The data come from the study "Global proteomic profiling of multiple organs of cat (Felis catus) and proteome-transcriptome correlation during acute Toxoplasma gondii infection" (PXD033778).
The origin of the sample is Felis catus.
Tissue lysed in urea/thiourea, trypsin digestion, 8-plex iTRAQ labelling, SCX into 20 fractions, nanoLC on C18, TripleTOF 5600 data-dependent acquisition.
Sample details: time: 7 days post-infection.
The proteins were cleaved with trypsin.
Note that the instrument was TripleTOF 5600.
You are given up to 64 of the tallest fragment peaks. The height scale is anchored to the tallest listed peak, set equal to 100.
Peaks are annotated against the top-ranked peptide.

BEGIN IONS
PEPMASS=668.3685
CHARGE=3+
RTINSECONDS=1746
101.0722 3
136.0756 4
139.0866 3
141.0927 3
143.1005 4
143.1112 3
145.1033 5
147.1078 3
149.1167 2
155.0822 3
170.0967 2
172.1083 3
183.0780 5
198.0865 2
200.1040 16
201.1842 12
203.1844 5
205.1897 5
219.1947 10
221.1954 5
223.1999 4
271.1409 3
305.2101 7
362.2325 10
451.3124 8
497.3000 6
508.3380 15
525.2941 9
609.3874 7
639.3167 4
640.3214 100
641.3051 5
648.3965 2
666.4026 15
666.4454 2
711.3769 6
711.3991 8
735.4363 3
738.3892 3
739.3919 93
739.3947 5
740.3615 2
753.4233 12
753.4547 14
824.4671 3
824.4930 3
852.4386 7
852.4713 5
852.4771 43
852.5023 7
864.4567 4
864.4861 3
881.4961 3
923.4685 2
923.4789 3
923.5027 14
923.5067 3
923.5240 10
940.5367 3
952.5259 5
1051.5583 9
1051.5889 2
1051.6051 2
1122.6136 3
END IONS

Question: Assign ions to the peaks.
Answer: y1 (451.3124) | y2 (508.3380) | y3 (609.3874) | y4 (666.4026) | y5 (753.4547) | y6 (881.4961) | y7 (952.5259) | b1 (362.2325) | b2 (525.2941) | b3 (640.3214) | b4 (739.3919) | b5 (852.4771) | b6 (923.5067) | b7 (1051.5583) | b8 (1122.6136) | y4-H2O (648.3965) | y5-H2O (735.4363) | y6-NH3 (864.4861) | a2 (497.3000) | a4 (711.3991) | int AQ-CO (172.1083) | int AQ (200.1040) | int AQA (271.1409) | imm Y (136.0756) | cleaved tag (305.2101)

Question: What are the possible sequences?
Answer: [+304.2054]-GYDVIAQAQSGTGK[+304.2054] [confident]

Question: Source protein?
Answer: RNA helicase (EIF4A2, A0ABI7ZCN2), residues 97 to 110; number of other genes with the same peptide: 1.